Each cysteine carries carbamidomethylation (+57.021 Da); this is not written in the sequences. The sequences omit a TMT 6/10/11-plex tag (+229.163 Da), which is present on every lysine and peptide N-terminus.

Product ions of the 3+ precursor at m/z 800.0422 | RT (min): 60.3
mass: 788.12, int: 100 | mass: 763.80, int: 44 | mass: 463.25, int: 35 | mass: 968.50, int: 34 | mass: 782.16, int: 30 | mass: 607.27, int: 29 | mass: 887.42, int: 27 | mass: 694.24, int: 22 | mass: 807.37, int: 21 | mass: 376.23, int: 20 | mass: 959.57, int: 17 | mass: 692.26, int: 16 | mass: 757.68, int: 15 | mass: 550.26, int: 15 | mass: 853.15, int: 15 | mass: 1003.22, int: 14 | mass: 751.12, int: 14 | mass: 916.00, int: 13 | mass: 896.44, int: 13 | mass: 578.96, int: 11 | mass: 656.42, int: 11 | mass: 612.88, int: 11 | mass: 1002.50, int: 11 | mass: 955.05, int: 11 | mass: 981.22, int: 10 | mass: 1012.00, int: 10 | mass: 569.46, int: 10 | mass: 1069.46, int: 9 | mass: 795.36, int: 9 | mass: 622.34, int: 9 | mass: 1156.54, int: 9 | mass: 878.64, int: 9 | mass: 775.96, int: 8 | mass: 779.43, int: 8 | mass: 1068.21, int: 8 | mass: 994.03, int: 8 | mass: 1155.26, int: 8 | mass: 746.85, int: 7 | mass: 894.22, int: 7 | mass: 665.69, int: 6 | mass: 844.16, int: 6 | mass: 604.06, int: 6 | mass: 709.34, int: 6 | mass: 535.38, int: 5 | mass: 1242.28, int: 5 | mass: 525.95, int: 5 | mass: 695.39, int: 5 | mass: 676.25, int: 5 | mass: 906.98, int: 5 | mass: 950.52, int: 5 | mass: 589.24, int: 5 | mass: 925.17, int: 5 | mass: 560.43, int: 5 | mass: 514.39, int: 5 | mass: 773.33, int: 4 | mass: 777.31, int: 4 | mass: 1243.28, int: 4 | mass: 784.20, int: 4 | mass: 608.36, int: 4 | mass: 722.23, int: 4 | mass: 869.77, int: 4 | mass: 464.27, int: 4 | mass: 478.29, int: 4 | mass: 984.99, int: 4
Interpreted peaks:
376.23 → y1
463.25 → y2
550.26 → y3
607.27 → y4
694.24 → y5
795.36 → y6
478.29 → y7^2
1069.46 → y8
1156.54 → y9
578.96 → y9^2
622.34 → y10^2
709.34 → y12^2
692.26 → b4
807.37 → b5
894.22 → b6
722.23 → b12^2
896.44 → b15^2
968.50 → b17^2
1012.00 → b18^2
589.24 → y4-H2O
676.25 → y5-H2O
777.31 → y6-H2O
612.88 → b10-H2O^2
887.42 → b15-H2O^2
916.00 → b16-H2O^2
464.27 → y2 M+1
608.36 → y4 M+1
695.39 → y5 M+1
Peptide call: DSFIDSSSSSSNCTSGSSK (99%)
Mods: only the fixed ones
Cleavages seen: 14 of 18

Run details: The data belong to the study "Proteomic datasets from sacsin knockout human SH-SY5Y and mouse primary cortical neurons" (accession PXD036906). The sample was prepared from Mus musculus. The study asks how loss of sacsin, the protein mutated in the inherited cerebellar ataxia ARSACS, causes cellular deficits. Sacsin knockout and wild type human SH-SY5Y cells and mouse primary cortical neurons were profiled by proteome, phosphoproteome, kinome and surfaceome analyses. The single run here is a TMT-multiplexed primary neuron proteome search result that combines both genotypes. Proteolytic enzyme: trypsin. Ion dissociation was performed by CID. Fragment m/z values are accurate only to about 0.5.